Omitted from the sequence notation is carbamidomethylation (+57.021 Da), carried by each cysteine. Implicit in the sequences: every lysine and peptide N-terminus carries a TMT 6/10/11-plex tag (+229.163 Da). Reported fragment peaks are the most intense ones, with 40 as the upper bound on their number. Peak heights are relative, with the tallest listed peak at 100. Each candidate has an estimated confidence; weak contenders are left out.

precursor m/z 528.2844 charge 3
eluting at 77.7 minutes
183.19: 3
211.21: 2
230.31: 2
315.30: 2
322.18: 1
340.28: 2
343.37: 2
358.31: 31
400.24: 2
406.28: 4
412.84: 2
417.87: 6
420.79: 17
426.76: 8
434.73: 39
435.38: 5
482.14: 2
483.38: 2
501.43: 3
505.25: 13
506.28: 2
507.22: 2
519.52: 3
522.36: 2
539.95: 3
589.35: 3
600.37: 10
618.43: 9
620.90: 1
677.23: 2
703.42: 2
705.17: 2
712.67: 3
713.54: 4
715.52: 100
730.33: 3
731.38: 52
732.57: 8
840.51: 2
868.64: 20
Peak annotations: {"406.28": "y3", "505.25": "y4", "618.43": "y5", "715.52": "y6", "358.31": "y6^2+", "426.76": "y7^2+", "343.37": "b1", "731.38": "b5", "868.64": "b6", "434.73": "b6^2+", "539.95": "b8^2+", "589.35": "b9^2+", "705.17": "b11^2+", "713.54": "b5-H2O", "501.43": "a3", "600.37": "b4 or y5-H2O", "506.28": "y4 13C", "732.57": "b5 13C"}
Best match: IGEAMHPLVCAR (confidence 99%)
Mods: only the fixed ones | Elemental formula: C65[13C]4H116N19[15N]O18S2 | Mass error: -0.6 ppm | Backbone bonds with an ion: 7 of 11 | Protein's organism: Paratrimastix pyriformis | Neutral mass: 1581.831 Da

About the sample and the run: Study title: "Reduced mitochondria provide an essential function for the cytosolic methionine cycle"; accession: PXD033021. Species sampled: Paratrimastix pyriformis. Experimental condition: material: cells; tmt channels: differential centrifugation subcellular fractions (LOPIT). Protein digestion was performed with trypsin. Data were collected with CID fragmentation on Orbitrap Fusion. Low-resolution MS/MS; allow 0.5 m/z on fragment masses.